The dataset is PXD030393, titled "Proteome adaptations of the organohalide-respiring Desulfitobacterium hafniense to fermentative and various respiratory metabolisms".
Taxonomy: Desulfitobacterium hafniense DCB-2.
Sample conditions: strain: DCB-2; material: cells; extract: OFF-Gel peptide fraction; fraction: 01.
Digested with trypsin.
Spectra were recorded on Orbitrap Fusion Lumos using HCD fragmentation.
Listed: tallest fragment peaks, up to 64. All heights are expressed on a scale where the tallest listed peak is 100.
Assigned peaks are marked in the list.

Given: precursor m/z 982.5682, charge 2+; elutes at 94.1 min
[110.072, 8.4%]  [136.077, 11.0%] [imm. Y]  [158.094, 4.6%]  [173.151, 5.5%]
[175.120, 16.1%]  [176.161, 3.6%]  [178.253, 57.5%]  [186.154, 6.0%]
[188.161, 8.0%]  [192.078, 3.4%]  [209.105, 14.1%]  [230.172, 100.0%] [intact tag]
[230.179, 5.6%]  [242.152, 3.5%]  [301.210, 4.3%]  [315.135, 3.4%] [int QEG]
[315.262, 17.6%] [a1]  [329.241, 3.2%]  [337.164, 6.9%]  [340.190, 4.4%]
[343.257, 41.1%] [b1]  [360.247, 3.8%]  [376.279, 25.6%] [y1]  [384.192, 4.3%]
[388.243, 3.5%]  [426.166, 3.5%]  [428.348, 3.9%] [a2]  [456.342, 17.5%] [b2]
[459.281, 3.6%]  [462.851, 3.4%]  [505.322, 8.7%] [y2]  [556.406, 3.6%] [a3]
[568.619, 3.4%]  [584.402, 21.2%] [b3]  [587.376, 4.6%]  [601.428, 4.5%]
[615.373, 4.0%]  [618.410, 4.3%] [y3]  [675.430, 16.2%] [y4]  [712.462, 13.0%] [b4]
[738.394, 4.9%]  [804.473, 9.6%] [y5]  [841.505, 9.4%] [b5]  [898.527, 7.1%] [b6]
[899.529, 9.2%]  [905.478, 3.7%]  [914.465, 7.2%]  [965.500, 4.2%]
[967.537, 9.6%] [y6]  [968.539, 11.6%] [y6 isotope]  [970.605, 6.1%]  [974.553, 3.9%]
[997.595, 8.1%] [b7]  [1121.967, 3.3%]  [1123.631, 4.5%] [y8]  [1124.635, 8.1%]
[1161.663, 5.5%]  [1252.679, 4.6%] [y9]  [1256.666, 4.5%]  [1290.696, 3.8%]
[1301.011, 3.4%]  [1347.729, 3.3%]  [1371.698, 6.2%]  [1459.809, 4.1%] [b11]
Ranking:
- [TMT6plex]-LLQQEGVYEGLEK[TMT6plex] | 99%
PTMs: a TMT 6/10/11-plex tag on the N-terminus and a TMT 6/10/11-plex tag on K13
Molecular formula: C83[13C]8H148N18[15N]2O27
Precursor error: +9.5 ppm
Bond coverage: 12 of 12
Source protein: Glutamate-1-semialdehyde 2,1-aminomutase (hemL, B8G2L6)
Residues: 318-330
Precursor neutral mass: 1963.122 Da
Residues whose order the peaks leave open: none